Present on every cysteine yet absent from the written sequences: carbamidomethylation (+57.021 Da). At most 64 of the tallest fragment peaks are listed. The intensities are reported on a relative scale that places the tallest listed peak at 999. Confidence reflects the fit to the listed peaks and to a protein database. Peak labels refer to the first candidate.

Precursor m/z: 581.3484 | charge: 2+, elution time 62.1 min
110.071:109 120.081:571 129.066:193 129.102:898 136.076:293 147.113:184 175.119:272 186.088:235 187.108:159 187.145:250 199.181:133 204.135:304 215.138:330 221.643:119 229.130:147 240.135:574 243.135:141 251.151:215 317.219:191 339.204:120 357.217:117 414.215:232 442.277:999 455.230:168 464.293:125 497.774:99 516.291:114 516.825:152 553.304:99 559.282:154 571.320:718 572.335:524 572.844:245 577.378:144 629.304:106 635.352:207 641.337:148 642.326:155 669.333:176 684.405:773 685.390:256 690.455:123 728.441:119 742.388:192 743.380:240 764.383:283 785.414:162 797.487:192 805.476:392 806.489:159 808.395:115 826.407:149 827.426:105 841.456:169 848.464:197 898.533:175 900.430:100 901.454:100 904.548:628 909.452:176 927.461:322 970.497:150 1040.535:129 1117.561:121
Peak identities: 147.11 is y1 | 204.14 is y2 | 317.22 is y3 | 464.29 is y4 | 577.38 is y5 | 690.46 is y6 | 805.48 is y7 | 904.55 is y8 | 516.83 is y9++ | 357.22 is b3 | 129.10 is y1-H2O | 187.11 is y2-NH3 | 240.14 is b2-H2O | 339.20 is b3-H2O | 572.34 is p-H2O++ | 572.84 is p-NH3++ | 120.08 is imm(F)
Ranking:
#1 EKVDLLFLGK (0.99)
Modified residues: none
Chemical formula: C55H92N12O15
Monoisotopic mass: 1160.6805 Da
Precursor mass error: +1.5 ppm
Backbone bonds with an ion: 9 of 9
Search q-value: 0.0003
Observed mass: 1160.682 Da
Order not fixed by the main ion series: none
Further peaks fit a co-eluting peptide: IHYLDTTTLIEPVAR, 3+, precursor 581.32. Ions: 175.12 is y1 | 251.15 is b2 | 414.22 is b3 | 442.28 is y4 | 571.32 is y5 | 642.33 is b5 | 684.41 is y6 | 797.49 is y7 | 898.53 is y8

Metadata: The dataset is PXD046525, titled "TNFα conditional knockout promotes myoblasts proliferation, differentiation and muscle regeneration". Organism: Mus musculus. Experimental condition: material: primary myoblasts; genotype: floxed control (Tnf flox); time: 2 days differentiation; extract: cytoplasmic protein fraction. Proteins were proteolysed with trypsin. The spectra come from Orbitrap Exploris 480, and fragmentation was by HCD.